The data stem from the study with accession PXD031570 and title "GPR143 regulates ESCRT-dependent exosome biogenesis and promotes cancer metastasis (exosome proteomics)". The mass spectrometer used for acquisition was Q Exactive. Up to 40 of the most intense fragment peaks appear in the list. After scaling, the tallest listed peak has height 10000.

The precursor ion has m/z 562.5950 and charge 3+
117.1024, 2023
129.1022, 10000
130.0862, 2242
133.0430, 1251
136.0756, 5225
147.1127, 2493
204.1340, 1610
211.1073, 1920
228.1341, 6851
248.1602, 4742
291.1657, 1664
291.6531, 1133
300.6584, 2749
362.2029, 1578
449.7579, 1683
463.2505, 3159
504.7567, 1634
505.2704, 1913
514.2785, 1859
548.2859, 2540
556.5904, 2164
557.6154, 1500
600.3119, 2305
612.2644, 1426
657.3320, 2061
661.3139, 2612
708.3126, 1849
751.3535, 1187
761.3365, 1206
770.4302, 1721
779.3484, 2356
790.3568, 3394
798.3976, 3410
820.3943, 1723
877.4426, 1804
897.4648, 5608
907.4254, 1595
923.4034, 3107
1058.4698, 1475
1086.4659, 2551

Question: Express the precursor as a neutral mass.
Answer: By the relation M = (m/z − 1.00728) × 3, M is 1684.763 Da.

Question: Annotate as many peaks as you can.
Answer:
129.1022 → y1-H2O+
130.0862 → y1-NH3+
133.0430 → C(cam) immonium
136.0756 → Y immonium
147.1127 → y1+
204.1340 → y2+
291.1657 → y3+
291.6531 → y6-H2O++
300.6584 → y6++
362.2029 → y4+
463.2505 → y5+
548.2859 → b4+
556.5904 → p-H2O+++
600.3119 → y6+
612.2644 → b10++
708.3126 → b5+
751.3535 → a6+
761.3365 → b6-H2O+
779.3484 → b6+
820.3943 → y8+
907.4254 → y9+
923.4034 → b8+
1058.4698 → a9+
1086.4659 → b9+

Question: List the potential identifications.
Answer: {"VRYEC(cam)ASGYHTASGK": "near certain"}

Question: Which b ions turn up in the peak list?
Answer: b4, b5, b6, b8, b9 and b10.

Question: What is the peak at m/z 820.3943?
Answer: m/z 820.3943 corresponds to y8+, i.e. the last 8 residues (GYHTASGK), charge 1+.

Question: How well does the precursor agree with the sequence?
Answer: The expected m/z is 562.5949, making the error +0.2 ppm.

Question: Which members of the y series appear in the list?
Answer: y1, y2, y3, y4, y5, y6, y8 and y9.